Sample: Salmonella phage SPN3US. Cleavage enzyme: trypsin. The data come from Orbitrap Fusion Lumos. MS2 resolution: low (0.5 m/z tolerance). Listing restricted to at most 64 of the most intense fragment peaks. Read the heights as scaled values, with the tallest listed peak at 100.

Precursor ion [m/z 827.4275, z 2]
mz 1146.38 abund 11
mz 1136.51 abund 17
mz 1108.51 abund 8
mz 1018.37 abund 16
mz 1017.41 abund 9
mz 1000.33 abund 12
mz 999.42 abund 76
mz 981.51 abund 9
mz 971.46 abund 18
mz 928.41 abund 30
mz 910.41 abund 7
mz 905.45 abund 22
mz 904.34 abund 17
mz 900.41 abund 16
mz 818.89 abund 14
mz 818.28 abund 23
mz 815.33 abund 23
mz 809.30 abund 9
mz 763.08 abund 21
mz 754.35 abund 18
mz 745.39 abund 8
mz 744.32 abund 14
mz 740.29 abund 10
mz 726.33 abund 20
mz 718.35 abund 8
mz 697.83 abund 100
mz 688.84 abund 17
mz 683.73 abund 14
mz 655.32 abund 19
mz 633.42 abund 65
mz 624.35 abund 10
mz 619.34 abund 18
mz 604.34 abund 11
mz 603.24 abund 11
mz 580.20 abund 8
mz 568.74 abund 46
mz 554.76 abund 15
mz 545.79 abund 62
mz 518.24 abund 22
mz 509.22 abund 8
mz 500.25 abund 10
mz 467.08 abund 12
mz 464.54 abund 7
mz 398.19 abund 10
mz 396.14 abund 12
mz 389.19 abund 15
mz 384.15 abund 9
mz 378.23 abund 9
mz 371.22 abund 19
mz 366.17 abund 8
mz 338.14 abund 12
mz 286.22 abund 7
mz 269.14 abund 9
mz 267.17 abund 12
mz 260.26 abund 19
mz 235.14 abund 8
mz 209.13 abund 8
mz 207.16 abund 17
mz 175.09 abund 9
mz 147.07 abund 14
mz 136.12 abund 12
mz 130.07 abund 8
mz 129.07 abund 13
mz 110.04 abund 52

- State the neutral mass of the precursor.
  First m/z − 1.00728, then × 2: 1652.840 Da.

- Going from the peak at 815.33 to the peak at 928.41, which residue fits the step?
  That is a gap of 113.08, so it matches leucine or isoleucine (L/I) (residue mass 113.08).

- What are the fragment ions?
  147.07  y1
260.26  y2
389.19  y3
518.24  y4
655.32  y5
763.08  y13²⁺
286.22  b2
744.32  b6
815.33  b7
928.41  b8
999.42  b9
1136.51  b10
568.74  b10²⁺
633.42  b11²⁺
697.83  b12²⁺
129.07  y1-H2O
371.22  y3-H2O
269.14  b2-NH3
398.19  b3-NH3
981.51  b9-H2O
900.41  a8
971.46  a9
1108.51  a10
500.25  y4-H2O or b9²⁺
726.33  y6 or b6-H2O
818.28  p-H2O²⁺
110.04  immonium H
745.39  b6 13C
1000.33  b9 13C

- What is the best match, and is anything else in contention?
  EREVTEAIAHEELK
Confidence in the match: 99%

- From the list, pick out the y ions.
  y1, y2, y3, y4, y5 and y13.